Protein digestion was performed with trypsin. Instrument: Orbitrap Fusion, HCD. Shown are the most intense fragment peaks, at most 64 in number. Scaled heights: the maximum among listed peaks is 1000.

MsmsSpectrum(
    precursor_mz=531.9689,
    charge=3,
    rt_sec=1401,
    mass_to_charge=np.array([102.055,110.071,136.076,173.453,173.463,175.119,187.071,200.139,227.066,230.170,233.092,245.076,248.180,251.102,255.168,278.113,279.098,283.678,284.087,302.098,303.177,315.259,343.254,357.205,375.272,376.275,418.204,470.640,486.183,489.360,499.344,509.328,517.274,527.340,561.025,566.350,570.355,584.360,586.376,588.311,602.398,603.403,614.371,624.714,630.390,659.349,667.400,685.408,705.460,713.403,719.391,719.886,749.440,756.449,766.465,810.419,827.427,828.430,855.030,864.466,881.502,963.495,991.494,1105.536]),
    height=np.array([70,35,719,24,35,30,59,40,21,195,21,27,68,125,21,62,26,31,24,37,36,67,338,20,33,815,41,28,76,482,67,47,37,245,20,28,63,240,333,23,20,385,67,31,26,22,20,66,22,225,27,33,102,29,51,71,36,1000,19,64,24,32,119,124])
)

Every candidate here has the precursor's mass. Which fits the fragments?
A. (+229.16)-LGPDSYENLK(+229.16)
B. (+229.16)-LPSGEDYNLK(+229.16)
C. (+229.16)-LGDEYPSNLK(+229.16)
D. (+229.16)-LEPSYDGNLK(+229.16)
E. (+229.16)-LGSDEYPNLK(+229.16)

B, i.e. (+229.16)-LPSGEDYNLK(+229.16). Matching b and y ions: 6 for A, 11 for B, 6 for C, 6 for D and 6 for E.

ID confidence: firm, 99%
Annotated peaks: [(828.430, "b6"), (376.275, "y1"), (136.076, "imm(Y)"), (489.360, "y2"), (603.403, "y3"), (343.254, "b1"), (586.376, "y3-NH3"), (527.340, "b3"), (584.360, "b4"), (713.403, "b5"), (230.170, "whole tag"), (251.102, "internal DY-CO"), (1105.536, "b8"), (991.494, "b7"), (749.440, "y4-NH3"), (486.183, "internal PSGED"), (810.419, "b6-H2O"), (102.055, "imm(E)"), (499.344, "a3"), (315.259, "a1"), (685.408, "a5"), (864.466, "y5-NH3"), (278.113, "internal YN"), (187.071, "internal GE"), (766.465, "y4"), (509.328, "b3-H2O"), (302.098, "internal GED"), (963.495, "a7"), (566.350, "b4-H2O"), (245.076, "internal ED"), (279.098, "internal DY"), (284.087, "internal GED-H2O"), (227.066, "internal ED-H2O")]